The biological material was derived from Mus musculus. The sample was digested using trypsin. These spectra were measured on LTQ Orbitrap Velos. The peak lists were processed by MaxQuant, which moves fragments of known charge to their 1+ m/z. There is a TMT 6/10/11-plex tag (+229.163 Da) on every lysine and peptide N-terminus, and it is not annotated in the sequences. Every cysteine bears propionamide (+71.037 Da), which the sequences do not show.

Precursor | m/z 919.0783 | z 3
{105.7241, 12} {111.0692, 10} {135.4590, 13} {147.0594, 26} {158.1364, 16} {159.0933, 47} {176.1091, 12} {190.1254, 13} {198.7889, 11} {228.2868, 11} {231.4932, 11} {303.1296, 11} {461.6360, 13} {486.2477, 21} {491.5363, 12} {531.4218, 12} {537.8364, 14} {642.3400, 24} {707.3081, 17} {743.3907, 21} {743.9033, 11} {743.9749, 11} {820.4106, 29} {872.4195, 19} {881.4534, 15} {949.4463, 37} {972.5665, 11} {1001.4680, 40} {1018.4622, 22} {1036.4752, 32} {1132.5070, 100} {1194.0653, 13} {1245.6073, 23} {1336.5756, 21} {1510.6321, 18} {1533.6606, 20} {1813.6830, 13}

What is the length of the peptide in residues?
Residue count: 21.

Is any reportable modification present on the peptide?
No, none to report.

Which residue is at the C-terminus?
Arginine, R.

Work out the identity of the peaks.
486.2477 -> y4, 642.3400 -> y6, 743.3907 -> y7, 872.4195 -> y8, 1001.4680 -> y9, 1132.5070 -> y10, 1245.6073 -> y11, 1533.6606 -> y14, 707.3081 -> b3, 949.4463 -> b5, 1036.4752 -> b6, 1336.5756 -> b9, 1510.6321 -> b10, 1018.4622 -> b6-H2O, 159.0933 -> immonium W

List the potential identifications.
CECIESWGGCIMEETGVSHSR
Estimated confidence: confident, 99%